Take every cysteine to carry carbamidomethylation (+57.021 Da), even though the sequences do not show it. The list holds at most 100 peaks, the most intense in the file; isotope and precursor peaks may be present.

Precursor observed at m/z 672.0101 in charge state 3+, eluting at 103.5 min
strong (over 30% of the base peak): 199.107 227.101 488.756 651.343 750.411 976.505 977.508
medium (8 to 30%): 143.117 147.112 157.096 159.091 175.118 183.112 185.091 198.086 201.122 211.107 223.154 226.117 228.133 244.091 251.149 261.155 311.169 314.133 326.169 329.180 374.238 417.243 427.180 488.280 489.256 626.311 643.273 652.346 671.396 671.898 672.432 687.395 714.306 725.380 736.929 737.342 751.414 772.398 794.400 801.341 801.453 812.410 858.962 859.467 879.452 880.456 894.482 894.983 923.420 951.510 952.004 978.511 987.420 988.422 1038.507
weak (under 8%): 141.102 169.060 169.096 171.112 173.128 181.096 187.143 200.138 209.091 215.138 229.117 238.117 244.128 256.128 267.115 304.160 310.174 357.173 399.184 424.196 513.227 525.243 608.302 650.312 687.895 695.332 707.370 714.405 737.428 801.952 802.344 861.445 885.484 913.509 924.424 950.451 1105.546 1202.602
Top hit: GPTEQLVSPEPEVYAIER (confident)
PTMs: none; Monoisotopic mass: 2013.0055 Da; Cleavages seen: 14 of 17; Source protein: Protein phosphatase 1A (PPM1A, A0A671WF98); Position in protein: 210-227; Species: Sparus aurata; Neutral mass: 2013.008 Da
Annotated peaks:
976.505,y8
651.343,y5
750.411,y6
977.508,y8 13C
488.756,y8++
879.452,y7
488.280,y4
175.118,y1
228.133,a3
652.346,y5 13C
751.414,y6 13C
489.256,y8++ 13C
326.169,PEV internal
725.380,b7
812.410,b8
314.133,SPE internal
626.311,b6
417.243,y3
978.511,y8 13C2
794.400,b8-H2O
880.456,y7 13C
1038.507,b10
1202.602,y10
513.227,b5
1105.546,y9
707.370,b7-H2O
861.445,y7-H2O
608.302,b6-H2O
304.160,y2
238.117,b3-H2O
256.128,b3

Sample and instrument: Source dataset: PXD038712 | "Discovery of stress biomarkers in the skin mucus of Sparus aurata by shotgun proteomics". The origin of the sample is Sparus aurata. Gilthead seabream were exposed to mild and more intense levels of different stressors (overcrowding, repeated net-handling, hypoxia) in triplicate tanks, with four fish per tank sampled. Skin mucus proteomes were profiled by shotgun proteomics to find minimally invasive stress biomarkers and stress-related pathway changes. Experimental condition: material: skin mucus; treatment: hypoxia. Digested with trypsin. Spectra were acquired on Q Exactive.